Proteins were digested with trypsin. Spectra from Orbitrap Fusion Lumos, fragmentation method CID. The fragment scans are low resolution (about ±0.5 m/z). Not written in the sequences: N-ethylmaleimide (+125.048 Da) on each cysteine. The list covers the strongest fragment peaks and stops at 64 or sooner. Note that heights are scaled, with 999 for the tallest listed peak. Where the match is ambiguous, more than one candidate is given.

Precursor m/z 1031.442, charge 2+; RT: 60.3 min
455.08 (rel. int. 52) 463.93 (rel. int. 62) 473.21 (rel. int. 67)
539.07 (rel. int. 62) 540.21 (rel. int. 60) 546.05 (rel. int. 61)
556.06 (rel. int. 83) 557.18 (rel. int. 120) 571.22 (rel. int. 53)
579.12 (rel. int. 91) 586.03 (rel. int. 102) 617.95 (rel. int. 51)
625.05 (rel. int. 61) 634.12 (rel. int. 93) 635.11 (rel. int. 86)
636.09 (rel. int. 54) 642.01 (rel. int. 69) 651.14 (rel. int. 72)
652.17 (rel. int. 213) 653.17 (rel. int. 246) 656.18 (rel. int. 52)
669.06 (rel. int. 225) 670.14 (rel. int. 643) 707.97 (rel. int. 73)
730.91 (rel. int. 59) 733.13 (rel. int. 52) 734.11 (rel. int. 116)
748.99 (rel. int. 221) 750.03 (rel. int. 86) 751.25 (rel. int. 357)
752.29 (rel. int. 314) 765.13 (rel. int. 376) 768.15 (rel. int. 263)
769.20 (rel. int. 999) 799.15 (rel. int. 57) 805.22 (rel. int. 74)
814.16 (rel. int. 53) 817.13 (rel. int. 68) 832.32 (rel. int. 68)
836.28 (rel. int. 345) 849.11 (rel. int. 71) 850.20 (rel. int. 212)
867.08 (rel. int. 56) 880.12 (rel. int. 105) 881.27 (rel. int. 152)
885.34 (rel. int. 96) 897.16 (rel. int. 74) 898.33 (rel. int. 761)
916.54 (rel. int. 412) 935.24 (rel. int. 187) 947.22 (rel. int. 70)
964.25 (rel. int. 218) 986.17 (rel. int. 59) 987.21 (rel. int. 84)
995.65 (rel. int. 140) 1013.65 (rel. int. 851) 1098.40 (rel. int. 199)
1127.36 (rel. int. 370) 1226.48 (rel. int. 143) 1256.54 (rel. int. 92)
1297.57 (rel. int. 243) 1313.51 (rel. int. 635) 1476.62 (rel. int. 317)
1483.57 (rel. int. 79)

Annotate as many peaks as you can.
b_4-18 at 455.08; b_4 at 473.21; y_5 at 579.12; b_5 at 586.03; y_7 at 765.13; y_8 at 836.28; b_8 at 935.24; y_9-17 at 947.22; y_9 at 964.25; b_9 at 1098.40; y_10 at 1127.36; b_10 at 1226.48; y_11 at 1256.54; b_11 at 1297.57; y_12 at 1313.51; y_13 at 1476.62; b_13 at 1483.57

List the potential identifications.
DIDELYGEYQAGEDTESK
Confidence in the match: very high
Runners-up: none